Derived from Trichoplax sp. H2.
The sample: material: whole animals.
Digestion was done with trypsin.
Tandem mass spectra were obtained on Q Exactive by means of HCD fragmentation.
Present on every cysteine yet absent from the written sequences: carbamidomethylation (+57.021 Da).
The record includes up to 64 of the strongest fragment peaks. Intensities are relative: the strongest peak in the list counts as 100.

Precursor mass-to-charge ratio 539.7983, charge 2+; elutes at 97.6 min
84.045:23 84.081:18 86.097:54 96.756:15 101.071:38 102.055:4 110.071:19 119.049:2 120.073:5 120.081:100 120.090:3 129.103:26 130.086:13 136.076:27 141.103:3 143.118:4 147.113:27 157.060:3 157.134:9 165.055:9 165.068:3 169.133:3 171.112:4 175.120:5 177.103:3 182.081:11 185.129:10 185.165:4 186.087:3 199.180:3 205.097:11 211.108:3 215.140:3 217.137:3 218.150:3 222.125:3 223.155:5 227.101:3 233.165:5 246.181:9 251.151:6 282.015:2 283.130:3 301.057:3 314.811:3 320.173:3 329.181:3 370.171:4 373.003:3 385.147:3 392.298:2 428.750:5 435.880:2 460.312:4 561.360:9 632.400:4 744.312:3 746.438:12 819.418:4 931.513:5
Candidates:
- FGQNATTIVK (confident)
Error: +0.2 ppm
Bond coverage: 8 of 9
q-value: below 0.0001
Protein: Nuclear protein MDM1 (TRIADDRAFT_60017, B3S729)
Position in protein: 504-513
Labelled peaks:
84.045 23 imm. Q-NH3
84.081 18 imm. K-NH3
86.097 54 imm. L/I
96.756 15 ?
101.071 38 imm. Q
102.055 4 ?
110.071 19 ?
119.049 2 ?
120.073 5 ?
120.081 100 imm. F
120.090 3 ?
129.103 26 y1-H2O
130.086 13 y1-NH3
136.076 27 ?
141.103 3 ?
143.118 4 ?
147.113 27 y1
157.060 3 ?
157.134 9 ?
165.055 9 ?
165.068 3 ?
169.133 3 ?
171.112 4 ?
175.120 5 ?
177.103 3 a2
182.081 11 ?
185.129 10 ?
185.165 4 ?
186.087 3 int GQ
199.180 3 ?
205.097 11 b2
211.108 3 ?
215.140 3 int TI
217.137 3 ?
218.150 3 ?
222.125 3 ?
223.155 5 ?
227.101 3 ?
233.165 5 ?
246.181 9 y2
251.151 6 ?
282.015 2 ?
283.130 3 ?
301.057 3 ?
314.811 3 ?
320.173 3 ?
329.181 3 ?
370.171 4 ?
373.003 3 ?
385.147 3 ?
392.298 2 ?
428.750 5 y8-H2O^2
435.880 2 ?
460.312 4 y4
561.360 9 y5
632.400 4 y6
744.312 3 ?
746.438 12 y7
819.418 4 ?
931.513 5 y9